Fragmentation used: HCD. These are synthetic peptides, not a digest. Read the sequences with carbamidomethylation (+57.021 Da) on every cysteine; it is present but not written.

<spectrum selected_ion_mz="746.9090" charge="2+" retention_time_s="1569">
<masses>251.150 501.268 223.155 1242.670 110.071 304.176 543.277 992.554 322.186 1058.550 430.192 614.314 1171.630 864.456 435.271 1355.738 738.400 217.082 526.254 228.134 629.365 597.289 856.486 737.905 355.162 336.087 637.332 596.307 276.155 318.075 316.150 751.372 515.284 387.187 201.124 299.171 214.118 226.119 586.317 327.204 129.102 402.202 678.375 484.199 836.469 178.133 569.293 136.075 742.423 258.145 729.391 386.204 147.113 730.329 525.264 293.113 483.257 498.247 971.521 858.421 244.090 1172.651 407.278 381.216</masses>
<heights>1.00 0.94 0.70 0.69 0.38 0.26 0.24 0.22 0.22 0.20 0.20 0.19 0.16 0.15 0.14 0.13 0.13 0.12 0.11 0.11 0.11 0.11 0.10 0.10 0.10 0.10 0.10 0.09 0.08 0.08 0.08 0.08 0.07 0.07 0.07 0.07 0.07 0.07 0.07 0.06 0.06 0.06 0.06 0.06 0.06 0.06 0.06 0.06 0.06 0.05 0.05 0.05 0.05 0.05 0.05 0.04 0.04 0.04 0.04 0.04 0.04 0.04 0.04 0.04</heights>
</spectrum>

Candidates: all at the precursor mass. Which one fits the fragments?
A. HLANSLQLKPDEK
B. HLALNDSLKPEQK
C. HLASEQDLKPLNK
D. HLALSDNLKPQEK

Answer: D
How many b and y ions match? 9 for A, 15 for B, 8 for C and 19 for D.

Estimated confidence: 99%
Fragment matches:
147.113 → y1
276.155 → y2
501.268 → y4
629.365 → y5
856.486 → y7
971.521 → y8
1058.550 → y9
1171.630 → y10
586.317 → y10^2
1242.670 → y11
1355.738 → y12
678.375 → y12^2
251.150 → b2
322.186 → b3
435.271 → b4
637.332 → b6
751.372 → b7
864.456 → b8
992.554 → b9
129.102 → y1-18
258.145 → y2-18
386.204 → y3-18
387.187 → y3-17
483.257 → y4-18
304.176 → b3-18
223.155 → a2
407.278 → a4
737.905 → precursor-18^2
738.400 → precursor-17^2
201.124 → internal LS
226.119 → internal PQ
228.134 → internal NL
316.150 → internal LSD
355.162 → internal PQE
430.192 → internal LSDN
110.071 → H immonium